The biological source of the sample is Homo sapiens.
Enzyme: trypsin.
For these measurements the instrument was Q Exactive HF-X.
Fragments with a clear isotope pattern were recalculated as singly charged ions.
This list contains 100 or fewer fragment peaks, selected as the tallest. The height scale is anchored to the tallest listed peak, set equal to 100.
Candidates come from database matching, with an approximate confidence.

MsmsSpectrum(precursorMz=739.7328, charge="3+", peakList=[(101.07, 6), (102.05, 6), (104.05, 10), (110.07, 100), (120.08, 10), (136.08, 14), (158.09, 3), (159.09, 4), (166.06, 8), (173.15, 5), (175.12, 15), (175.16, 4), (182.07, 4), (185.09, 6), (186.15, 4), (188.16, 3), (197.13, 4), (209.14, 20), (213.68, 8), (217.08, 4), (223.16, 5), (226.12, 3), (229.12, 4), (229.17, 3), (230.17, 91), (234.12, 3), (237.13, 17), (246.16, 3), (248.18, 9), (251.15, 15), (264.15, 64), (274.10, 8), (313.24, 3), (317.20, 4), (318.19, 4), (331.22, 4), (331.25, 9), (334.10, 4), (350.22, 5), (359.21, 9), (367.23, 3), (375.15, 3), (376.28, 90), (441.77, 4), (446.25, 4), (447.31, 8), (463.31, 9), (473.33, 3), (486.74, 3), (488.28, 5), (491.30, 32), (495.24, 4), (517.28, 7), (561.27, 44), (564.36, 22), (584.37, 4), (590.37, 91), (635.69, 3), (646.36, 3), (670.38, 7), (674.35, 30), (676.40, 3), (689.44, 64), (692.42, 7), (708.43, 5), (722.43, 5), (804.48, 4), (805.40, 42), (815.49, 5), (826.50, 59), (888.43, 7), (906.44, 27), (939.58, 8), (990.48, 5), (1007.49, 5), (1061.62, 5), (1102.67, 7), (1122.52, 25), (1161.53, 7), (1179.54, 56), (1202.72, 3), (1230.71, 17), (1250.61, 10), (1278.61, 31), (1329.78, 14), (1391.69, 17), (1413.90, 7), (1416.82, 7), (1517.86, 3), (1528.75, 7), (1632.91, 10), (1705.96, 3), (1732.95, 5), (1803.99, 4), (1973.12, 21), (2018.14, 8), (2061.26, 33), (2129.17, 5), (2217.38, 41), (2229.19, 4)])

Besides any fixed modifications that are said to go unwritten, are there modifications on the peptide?
Yes, record a TMT 6/10/11-plex tag on the N-terminus, deamidation on N8 and a TMT 6/10/11-plex tag on K16.

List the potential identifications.
[TMT6plex]-ESDIMTTN[Deamidated]GVIHVVDK[TMT6plex] [very high]

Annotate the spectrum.
102.05  Imm-E
104.05  Imm-M
110.07  Imm-H
209.14  internal HV-CO
217.08  internal TN[Deamidated]
223.16  internal IH-CO
229.12  internal DI
230.17  intact tag
237.13  internal HV
246.16  y2²⁺
251.15  internal IH
274.10  internal TN[Deamidated]G
331.22  a1
350.22  internal VIH
359.21  b1
375.15  internal TTN[Deamidated]G
376.28  y1
446.25  b2
491.30  y2
561.27  b3
590.37  y3
646.36  a4
674.35  b4
689.44  y4
805.40  b5
826.50  y5
888.43  b6-H2O
906.44  b6
939.58  y6
1007.49  b7
1122.52  b8
1161.53  b9-H2O
1179.54  b9
1250.61  a10
1278.61  b10
1391.69  b11
1528.75  b12